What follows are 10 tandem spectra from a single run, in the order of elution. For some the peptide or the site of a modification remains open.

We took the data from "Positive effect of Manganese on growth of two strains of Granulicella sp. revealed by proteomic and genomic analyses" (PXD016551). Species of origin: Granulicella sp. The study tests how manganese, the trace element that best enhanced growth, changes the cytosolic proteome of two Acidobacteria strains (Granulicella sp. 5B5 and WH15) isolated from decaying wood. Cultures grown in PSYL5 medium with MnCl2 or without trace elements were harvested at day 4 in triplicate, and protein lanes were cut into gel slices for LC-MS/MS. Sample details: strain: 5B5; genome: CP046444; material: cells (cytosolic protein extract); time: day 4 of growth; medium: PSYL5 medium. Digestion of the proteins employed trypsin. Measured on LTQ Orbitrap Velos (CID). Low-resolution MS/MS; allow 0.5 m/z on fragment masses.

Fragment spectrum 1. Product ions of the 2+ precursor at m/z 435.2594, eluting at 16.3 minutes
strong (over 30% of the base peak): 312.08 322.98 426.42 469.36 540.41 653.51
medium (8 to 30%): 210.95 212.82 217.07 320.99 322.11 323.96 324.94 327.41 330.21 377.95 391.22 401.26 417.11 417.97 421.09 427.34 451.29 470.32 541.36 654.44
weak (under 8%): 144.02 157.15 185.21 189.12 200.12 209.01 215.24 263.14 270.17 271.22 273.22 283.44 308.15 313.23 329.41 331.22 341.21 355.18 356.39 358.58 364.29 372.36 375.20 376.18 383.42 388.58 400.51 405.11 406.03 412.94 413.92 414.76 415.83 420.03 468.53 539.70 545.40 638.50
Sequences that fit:
- DTIAPPKK (confident, 98%)
What each peak is: 469.36 y4, 426.42 parent-H2O^2, 540.41 y5, 653.51 y6, 330.21 b3, 401.26 b4, 541.36 y5 isotope, 654.44 y6 isotope, 377.95 y7^2, 470.32 y4 isotope, 327.41 y6^2, 217.07 b2, 189.12 a2, 372.36 y3

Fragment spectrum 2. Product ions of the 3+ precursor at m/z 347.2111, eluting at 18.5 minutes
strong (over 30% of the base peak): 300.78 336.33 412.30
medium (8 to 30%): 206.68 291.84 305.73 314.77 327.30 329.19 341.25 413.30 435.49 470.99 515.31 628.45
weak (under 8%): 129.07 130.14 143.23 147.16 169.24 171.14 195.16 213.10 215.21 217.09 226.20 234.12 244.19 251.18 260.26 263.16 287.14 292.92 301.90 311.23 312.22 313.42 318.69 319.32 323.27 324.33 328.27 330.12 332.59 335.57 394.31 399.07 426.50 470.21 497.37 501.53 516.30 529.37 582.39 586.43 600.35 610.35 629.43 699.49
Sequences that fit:
- VAKDTIAPPK (confident, 99%)
What each peak is: 412.30 y4, 314.77 b6^2, 341.25 y3, 470.99 y9^2, 206.68 y4^2, 305.73 b6-H2O^2, 628.45 b6, 435.49 y8^2, 413.30 y4 isotope, 515.31 b5, 171.14 b2, 244.19 y2, 323.27 y3-H2O, 147.16 y1, 699.49 b7, 629.43 b6 isotope, 129.07 y1-H2O, 516.30 b5 isotope

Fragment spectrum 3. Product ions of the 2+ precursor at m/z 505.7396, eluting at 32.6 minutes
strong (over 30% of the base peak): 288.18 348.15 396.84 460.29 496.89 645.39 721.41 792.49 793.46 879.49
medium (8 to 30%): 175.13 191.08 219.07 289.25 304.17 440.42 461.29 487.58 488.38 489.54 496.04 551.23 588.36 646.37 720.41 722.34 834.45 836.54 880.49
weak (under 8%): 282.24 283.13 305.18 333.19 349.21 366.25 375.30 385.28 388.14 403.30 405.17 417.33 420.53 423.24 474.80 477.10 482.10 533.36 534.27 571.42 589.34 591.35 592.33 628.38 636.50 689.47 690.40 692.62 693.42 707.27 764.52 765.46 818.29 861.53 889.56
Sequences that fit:
- MSFGQGVER (confident, 99%)
What each peak is: 792.49 y7, 645.39 y6, 496.89 parent-H2O^2, 396.84 y7^2, 460.29 y4, 879.49 y8, 793.46 y7 isotope, 348.15 b3-H2O, 440.42 y8^2, 219.07 b2, 880.49 y8 isotope, 588.36 y5, 304.17 y2, 646.37 y6 isotope, 551.23 b5, 461.29 y4 isotope, 191.08 a2, 175.13 y1, 836.54 b8, 423.24 b4, 366.25 b3, 690.40 b7-NH3, 403.30 y3, 707.27 b7, 861.53 y8-H2O, 534.27 b5-NH3, 571.42 y5-NH3, 589.34 y5 isotope, 405.17 b4-H2O, 628.38 y6-NH3, 385.28 y3-H2O, 591.35 b6-NH3

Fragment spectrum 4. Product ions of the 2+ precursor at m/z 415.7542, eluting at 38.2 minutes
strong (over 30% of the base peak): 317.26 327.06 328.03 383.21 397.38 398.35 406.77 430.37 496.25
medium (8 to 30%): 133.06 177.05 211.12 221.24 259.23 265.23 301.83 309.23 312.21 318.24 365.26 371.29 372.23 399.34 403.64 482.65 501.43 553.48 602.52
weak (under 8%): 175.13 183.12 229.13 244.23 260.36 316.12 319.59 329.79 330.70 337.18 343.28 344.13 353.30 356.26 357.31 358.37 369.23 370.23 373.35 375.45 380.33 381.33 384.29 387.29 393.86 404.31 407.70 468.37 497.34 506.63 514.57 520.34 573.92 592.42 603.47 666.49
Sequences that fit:
- EVTALGLK (likely, 80%)
- anything else (unlikely, 20%)
What each peak is: 317.26 y3, 496.25 b5-H2O, 406.77 parent-H2O^2, 383.21 b4-H2O, 430.37 y4, 602.52 y6, 301.83 y6^2, 501.43 y5, 312.21 b3-H2O, 211.12 b2-H2O, 553.48 b6-H2O, 666.49 b7-H2O, 603.47 y6 isotope, 497.34 b5-H2O isotope, 384.29 b4-H2O isotope, 229.13 b2

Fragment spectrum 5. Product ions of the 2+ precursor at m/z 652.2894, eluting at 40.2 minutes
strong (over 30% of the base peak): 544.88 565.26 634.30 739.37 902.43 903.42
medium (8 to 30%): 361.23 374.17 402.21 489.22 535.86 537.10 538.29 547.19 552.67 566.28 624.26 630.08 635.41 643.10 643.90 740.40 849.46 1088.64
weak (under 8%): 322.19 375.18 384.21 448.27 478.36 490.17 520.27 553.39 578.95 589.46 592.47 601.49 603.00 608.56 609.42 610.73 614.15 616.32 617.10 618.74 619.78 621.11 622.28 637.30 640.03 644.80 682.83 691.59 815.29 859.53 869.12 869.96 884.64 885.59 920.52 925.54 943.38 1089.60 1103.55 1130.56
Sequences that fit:
- SGAWYSYQGER (confident, 99%)
What each peak is: 739.37 y6, 902.43 y7, 544.88 y8^2, 634.30 b6-H2O, 903.42 y7 isotope, 565.26 b5, 402.21 b4, 740.40 y6 isotope, 489.22 y4, 643.10 parent-H2O^2, 535.86 y8-H2O^2, 635.41 b6-H2O isotope, 361.23 y3, 1088.64 y8, 566.28 b5 isotope, 374.17 a4, 547.19 b5-H2O, 943.38 b8, 1089.60 y8 isotope, 384.21 b4-H2O, 815.29 b7, 490.17 y4 isotope

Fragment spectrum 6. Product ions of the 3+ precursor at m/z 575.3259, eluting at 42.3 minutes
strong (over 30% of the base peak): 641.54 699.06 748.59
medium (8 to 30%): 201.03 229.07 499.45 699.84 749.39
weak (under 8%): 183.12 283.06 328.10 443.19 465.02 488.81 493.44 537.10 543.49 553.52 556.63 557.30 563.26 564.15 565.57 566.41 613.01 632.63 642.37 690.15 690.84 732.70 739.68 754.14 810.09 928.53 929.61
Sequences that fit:
- DLVDGAPKPLKENISK (probable, 90%)
What each peak is: 699.06 y13^2, 748.59 y14^2, 641.54 y12^2, 499.45 y14^3, 201.03 a2, 229.07 b2, 739.68 y14-H2O^2, 690.15 y13-H2O^2, 328.10 b3, 537.10 y15^3, 928.53 y8, 929.61 y8 isotope

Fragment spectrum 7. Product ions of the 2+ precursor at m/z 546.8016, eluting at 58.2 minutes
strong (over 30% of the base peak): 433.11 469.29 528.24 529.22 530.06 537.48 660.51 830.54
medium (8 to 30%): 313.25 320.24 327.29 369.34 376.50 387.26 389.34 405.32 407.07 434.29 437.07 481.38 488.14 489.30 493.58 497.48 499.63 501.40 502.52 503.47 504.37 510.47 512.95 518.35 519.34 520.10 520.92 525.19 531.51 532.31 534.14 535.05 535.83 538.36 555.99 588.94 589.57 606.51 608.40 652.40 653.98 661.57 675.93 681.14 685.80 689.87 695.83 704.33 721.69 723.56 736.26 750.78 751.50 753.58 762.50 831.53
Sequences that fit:
- FDGIATVEIK (confident, 98%)
What each peak is: 660.51 y6, 537.48 parent-H2O^2, 830.54 y8, 433.11 b4, 589.57 y5, 405.32 a4, 704.33 b7, 504.37 b5, 661.57 y6 isotope, 320.24 b3, 434.29 b4 isotope, 831.53 y8 isotope, 389.34 y3

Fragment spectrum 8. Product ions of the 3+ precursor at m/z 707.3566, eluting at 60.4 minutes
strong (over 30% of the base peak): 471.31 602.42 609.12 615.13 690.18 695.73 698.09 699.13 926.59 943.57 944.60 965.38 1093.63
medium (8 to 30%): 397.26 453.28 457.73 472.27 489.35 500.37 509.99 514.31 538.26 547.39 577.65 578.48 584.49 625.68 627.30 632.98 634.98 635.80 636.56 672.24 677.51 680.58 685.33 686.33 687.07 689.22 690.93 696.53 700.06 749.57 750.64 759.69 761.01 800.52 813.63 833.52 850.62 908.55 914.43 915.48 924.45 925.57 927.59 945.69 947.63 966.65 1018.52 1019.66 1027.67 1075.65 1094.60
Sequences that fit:
- [+42.0106]-MDSKPAQNIQDTFLNTVR (probable, 95%)
What each peak is: 471.31 y4-H2O, 602.42 y5, 1093.63 y9, 749.57 y6, 489.35 y4, 514.31 b9^2, 850.62 y7, 547.39 y9^2, 578.48 b10^2, 635.80 b11^2, 914.43 b8, 457.73 b8^2, 750.64 y6 isotope, 1094.60 y9 isotope, 677.51 b12-H2O^2, 833.52 y7-NH3

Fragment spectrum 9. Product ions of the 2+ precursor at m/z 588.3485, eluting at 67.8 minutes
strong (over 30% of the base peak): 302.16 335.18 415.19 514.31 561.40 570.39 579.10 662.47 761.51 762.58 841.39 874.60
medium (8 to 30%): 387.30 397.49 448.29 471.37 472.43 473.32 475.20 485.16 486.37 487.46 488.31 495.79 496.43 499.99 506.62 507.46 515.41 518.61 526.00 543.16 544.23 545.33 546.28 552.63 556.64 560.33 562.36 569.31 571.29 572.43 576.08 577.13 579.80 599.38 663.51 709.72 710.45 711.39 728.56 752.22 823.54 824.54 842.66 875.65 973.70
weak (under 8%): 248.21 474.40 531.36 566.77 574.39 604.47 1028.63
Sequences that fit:
- SDVLVTILSTK (confident, 99%)
What each peak is: 761.51 y7, 662.47 y6, 579.10 parent-H2O^2, 514.31 b5, 841.39 b8, 415.19 b4, 335.18 y3, 762.58 y7 isotope, 561.40 y5, 302.16 b3, 874.60 y8, 448.29 y4, 663.51 y6 isotope, 875.65 y8 isotope, 823.54 b8-H2O, 710.45 b7-H2O, 515.41 b5 isotope, 487.46 y9^2, 562.36 y5 isotope, 973.70 y9, 387.30 a4, 728.56 b7, 248.21 y2

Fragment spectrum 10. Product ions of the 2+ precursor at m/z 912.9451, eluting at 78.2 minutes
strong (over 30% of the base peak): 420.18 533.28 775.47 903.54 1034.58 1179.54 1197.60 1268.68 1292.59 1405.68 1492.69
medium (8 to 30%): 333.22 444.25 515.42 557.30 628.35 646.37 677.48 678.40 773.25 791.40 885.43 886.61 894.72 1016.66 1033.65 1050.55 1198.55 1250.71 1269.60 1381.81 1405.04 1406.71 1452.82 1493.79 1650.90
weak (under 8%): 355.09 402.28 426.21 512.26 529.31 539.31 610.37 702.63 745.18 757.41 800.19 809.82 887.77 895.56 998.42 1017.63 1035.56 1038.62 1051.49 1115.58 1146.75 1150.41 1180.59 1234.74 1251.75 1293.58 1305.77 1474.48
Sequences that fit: no reliable match